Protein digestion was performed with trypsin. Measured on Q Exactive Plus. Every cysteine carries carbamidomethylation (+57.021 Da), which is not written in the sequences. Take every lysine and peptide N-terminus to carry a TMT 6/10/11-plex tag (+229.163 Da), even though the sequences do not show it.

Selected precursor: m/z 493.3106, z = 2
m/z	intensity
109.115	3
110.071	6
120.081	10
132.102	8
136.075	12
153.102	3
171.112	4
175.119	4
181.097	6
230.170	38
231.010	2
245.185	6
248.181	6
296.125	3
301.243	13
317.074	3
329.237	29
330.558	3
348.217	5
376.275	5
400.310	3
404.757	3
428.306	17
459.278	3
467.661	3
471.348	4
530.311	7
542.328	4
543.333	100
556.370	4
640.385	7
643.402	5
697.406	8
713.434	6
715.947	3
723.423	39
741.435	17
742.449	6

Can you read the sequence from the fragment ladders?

The precursor ion at m/z 493.3106 carries charge 2+, so its neutral mass is 984.607 Da.

b ladder as read from the N-terminus, with a proton (1.007) as the base:
b1 329.237: +328.230 = V with the terminal +229.16
b2 428.306: +99.069 = V
b3 543.333: +115.027 = D
b4 640.385: +97.052 = P
b5 741.435: +101.050 = T
Between the last b ion and the whole peptide (MH+ - H2O): 226.17 = a gap consistent with L/I + L/I

So far the sequence reads VVDPT[226.17 Da], with masses in place of the unread parts.

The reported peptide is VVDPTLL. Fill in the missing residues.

LL accounts for the 226.17 gap (calc. 226.168).
Peptide mass: 984.606 Da (calculated).

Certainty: 0.99
Annotation: 543.333: b3 | 723.423: b5-H2O | 230.170: cleaved tag | 329.237: b1 | 428.306: b2 | 741.435: b5 | 301.243: a1 | 132.102: y1 | 640.385: b4 | 245.185: y2 | 713.434: a5 | 400.310: a2